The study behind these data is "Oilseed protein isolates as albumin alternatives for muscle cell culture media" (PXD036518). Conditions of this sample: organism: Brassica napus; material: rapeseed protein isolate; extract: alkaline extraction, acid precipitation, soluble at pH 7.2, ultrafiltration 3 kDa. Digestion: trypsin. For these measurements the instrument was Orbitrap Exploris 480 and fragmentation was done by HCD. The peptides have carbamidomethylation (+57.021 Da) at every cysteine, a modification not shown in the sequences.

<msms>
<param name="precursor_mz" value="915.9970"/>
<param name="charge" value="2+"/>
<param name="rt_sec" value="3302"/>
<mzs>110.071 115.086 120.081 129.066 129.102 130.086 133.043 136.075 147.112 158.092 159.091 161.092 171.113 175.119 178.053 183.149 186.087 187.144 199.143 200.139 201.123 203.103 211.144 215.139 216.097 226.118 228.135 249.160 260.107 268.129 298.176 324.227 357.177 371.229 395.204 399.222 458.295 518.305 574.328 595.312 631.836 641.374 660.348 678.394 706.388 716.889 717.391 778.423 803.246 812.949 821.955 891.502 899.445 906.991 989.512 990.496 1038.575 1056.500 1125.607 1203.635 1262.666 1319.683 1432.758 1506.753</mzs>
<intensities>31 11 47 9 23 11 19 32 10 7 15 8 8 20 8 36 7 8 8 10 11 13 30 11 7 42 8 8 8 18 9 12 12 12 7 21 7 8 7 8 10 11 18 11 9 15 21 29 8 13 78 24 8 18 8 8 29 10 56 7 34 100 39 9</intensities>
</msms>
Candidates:
  TSPILGHSFLGFQLGTR, probability 0.99
Error: +0.3 ppm
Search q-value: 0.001
Order taken from the database: T1-S2, P3-I4, G11-F12, Q13-T16
Ion assignments: immonium H = 110.071 | immonium F = 120.081 | y1-17 = 158.092 | a2 = 161.092 | internal LG = 171.113 | y1 = 175.119 | internal PI-28 = 183.149 | internal PI = 211.144 | b3-18 = 268.129 | internal SPI = 298.176 | internal PIL = 324.227 | a4 = 371.229 | internal LGHS = 395.204 | b4 = 399.222 | internal PILGH = 518.305 | y5 = 574.328 | y11^2 = 631.836 | y12^2 = 660.348 | a7 = 678.394 | b7 = 706.388 | y13^2 = 716.889 | y13^2 iso1 = 717.391 | y7 = 778.423 | y15-18^2 = 812.949 | y15^2 = 821.955 | y8 = 891.502 | precursor-18^2 = 906.991 | y9 = 1038.575 | y10 = 1125.607 | y11 = 1262.666 | y12 = 1319.683 | y13 = 1432.758